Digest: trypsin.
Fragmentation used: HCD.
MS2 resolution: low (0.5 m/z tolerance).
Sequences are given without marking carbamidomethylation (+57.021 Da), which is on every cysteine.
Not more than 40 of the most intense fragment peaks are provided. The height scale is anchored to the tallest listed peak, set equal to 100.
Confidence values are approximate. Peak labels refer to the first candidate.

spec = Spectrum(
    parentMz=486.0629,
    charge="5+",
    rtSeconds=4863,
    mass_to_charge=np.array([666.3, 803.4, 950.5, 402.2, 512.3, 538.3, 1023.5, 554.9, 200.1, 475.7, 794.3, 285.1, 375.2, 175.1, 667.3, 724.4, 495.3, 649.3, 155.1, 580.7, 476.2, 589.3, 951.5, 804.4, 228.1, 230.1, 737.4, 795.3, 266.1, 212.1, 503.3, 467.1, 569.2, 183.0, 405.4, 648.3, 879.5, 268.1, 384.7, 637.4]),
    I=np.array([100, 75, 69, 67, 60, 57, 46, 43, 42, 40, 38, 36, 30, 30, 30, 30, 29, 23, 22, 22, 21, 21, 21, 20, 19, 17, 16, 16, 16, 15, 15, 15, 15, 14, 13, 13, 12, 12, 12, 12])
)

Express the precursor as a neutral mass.
2425.278 Da, calculated as (m/z − 1.00728) × 5.

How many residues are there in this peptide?
It contains 20 residues.

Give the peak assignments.
175.1 (y1); 375.2 (y3); 538.3 (y4); 666.3 (y5); 803.4 (y6); 402.2 (y6^2); 950.5 (y7); 475.7 (y7^2); 589.3 (y9^2); 230.1 (b2); 724.4 (b6); 1023.5 (b9); 512.3 (b9^2); 648.3 (y5-H2O); 649.3 (y5-NH3); 212.1 (b2-H2O); 569.2 (b10^2 or b5-H2O); 667.3 (y5 isotope); 804.4 (y6 isotope); 951.5 (y7 isotope)

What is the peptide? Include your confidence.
{"TKLEDHLEGIINIFHQYSIR": 0.99}

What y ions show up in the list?
y1, y3, y4, y5, y6, y7 and y9.